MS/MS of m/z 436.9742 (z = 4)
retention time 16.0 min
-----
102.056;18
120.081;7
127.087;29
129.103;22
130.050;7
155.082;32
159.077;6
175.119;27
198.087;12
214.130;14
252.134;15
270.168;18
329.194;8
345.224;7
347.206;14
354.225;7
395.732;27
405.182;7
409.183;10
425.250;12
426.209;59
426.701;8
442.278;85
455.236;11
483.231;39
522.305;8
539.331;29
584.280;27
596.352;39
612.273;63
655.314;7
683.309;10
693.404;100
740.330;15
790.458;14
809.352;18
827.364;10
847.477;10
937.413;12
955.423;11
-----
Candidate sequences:
  RGPN[+0.9840]GEAGSAGPPGPPGLR (99%)
Theoretical neutral mass: 1743.8652 Da; Matched intensity: 92%; Protein: Collagen alpha-2(I) chain (COL1A2, P08123); Location: 381-399; Taxon: Homo sapiens; Neutral mass: 1743.868 Da; Stretches of unproven order: R1-G2, P3-N4, G17-L18
Labelled peaks:
- y1, 175.119
- y3, 345.224
- y4, 442.278
- y5, 539.331
- y5^2+, 270.168
- y6, 596.352
- y7, 693.404
- y7^2+, 347.206
- y8, 790.458
- y8^2+, 395.732
- y9, 847.477
- b2, 214.130
- b4, 426.209
- b5, 483.231
- b6, 612.273
- b7, 683.309
- b8, 740.330
- b9, 827.364
- b11, 955.423
- y4-NH3, 425.250
- y5-NH3, 522.305
- b4-NH3, 409.183
- b9-H2O, 809.352
- b9-H2O^2+, 405.182
- b11-H2O, 937.413
- a5, 455.236
- a6, 584.280
- a7, 655.314
- internal GP-CO, 127.087
- internal GP, 155.082
- internal SA, 159.077
- internal GPP, 252.134
- immonium E, 102.056

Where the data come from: In terms of species, the sample is from Homo sapiens. Conditions of this sample: strain: normal human dermal fibroblasts (primary); material: cell culture supernatant (secreted proteins); treatment: untreated control; method: label-free DDA, Q Exactive. The peptides result from digestion with trypsin. Which fragmentation method? HCD.